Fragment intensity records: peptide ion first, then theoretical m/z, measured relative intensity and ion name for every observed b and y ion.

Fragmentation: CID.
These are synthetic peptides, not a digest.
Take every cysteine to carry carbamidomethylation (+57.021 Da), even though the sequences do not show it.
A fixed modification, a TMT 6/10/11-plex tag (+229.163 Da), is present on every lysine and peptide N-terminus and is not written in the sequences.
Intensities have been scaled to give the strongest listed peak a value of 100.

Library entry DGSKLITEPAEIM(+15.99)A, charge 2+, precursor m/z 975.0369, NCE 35
	345.197 27 b1
	350.174 2 y3
	587.366 5 b7++
	647.307 21 y6
	651.887 32 b8++
	700.414 5 b9++
	735.932 11 b10++
	776.349 2 y7
	800.453 100 b11++
	802.942 1 y13++
	846.509 4 b4
	856.995 62 b12++
	877.397 4 y8
	930.513 19 b13++
	959.593 6 b5
	1072.677 19 b6
	1173.724 8 b7
	1302.767 48 b8
	1470.857 4 b10
	1599.899 6 b11
	1604.877 25 y13
	1712.984 3 b12

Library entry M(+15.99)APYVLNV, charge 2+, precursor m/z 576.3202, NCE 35
	232.129 26 y2
	345.213 24 y3
	377.206 3 b1
	444.282 12 y4
	448.243 11 b2
	545.295 9 b3
	704.398 4 y6
	708.359 20 b4
	807.427 100 b5
	920.511 81 b6
	1034.554 3 b7

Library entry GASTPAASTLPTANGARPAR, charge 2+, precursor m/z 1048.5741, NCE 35
	343.209 27 y3
	358.229 35 b2
	445.261 58 b3
	546.308 96 b4
	627.369 12 y6
	656.360 8 y13++
	714.398 46 b6
	741.411 15 y7
	775.924 69 y16++
	785.435 58 b7
	826.447 8 y17++
	869.963 15 y18++
	872.468 31 b8
	877.473 38 b17++
	905.482 12 y19++
	961.518 65 b19++
	973.515 58 b9
	1010.549 100 y10
	1086.599 81 b10
	1123.633 27 y11
	1224.681 8 y12
	1284.700 12 b12
	1311.713 8 y13
	1355.737 15 b13
	1382.750 12 y14
	1469.780 23 b14
	1526.801 4 b15
	1550.840 19 y16
	1597.838 8 b16
	1753.939 27 b17
	1850.992 8 b18
	1922.029 23 b19

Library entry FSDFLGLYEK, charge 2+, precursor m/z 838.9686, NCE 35
	376.276 20 y1
	377.239 9 b1
	464.271 7 b2
	505.318 12 y2
	579.298 100 b3
	668.382 22 y3
	726.366 29 b4
	781.466 9 y4
	896.472 13 b6
	951.571 13 y6
	1009.556 12 b7
	1098.640 82 y7
	1172.619 10 b8
	1213.667 5 y8
	1300.699 14 y9
	1301.661 24 b9